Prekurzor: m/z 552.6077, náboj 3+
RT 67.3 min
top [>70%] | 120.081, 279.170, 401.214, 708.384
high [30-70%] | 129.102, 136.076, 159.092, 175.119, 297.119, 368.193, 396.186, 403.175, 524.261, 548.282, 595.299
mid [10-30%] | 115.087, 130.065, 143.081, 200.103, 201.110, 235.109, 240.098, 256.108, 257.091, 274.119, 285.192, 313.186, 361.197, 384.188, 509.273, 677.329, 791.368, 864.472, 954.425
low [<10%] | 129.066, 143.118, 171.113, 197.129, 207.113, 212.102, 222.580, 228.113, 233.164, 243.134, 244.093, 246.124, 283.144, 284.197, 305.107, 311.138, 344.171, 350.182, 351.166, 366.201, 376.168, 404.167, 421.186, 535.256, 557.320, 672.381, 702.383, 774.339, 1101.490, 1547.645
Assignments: 175.119 -> y1; 401.214 -> y3; 201.110 -> y3^2+; 548.282 -> y4; 677.329 -> y5; 791.368 -> y6; 396.186 -> y6^2+; 954.425 -> y7; 1101.490 -> y8; 143.081 -> b2; 200.103 -> b3; 313.186 -> b4; 702.383 -> b7; 384.188 -> y3-NH3; 774.339 -> y6-NH3; 115.087 -> a2; 285.192 -> a4; 284.197 -> internal-GLL; 120.081 -> F immonium; 136.076 -> Y immonium
First choice: AAGLLEFYNEFPER
Reliability: very high, 99%
Mods: none; Calculated mass: 1654.7991 Da; Precursor mass error: +1.3 ppm; Share of listed intensity explained: 39%; Bond coverage: 10 of 13; From protein: Deltamethrin resistance protein prag01 domain-containing protein (PSYICH_LOCUS4115, A0A9P0CMH2); Species: Psylliodes chrysocephalus; Observed mass: 1654.801 Da

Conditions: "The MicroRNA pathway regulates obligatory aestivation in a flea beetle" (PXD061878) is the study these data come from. Sample: Psylliodes chrysocephalus. The sample: material: whole body, adult females (pool of 4). For digestion, trypsin was used. Recorded with HCD fragmentation (instrument: Q Exactive).